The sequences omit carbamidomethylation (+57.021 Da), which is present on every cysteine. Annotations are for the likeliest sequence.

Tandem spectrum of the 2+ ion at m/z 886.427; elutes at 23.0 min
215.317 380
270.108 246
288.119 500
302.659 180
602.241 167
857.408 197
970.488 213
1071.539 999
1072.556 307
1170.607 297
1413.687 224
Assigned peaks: 857.408 -> y8, 970.488 -> y9, 1071.539 -> y10, 1170.607 -> y11, 1413.687 -> y13, 288.119 -> b3, 602.241 -> b6, 270.108 -> b3-H2O
Sequence: DATADQVTIDSAHATQK
Estimated confidence: highly likely
Mods: none
Bond coverage: 6 of 16
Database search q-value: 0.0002
Neutral mass: 1770.839 Da
Residues the ladder does not order: D1-T3, D5-Q6, D10-K17

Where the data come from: Biofilms were scraped from the walls of a nuclear facility storage pool at four locations. Each sample was analysed once by metaproteomics to identify taxa and compare the functions of the two main genera. Sample conditions: organism: biofilm bacterial community (Sphingomonas, Caulobacter, Acidovorax); material: biofilm scraped from pool wall; setting: storage pool for radioactive materials in a nuclear facility. Digestion enzyme: trypsin. The experiment used Q Exactive HF as its mass spectrometer.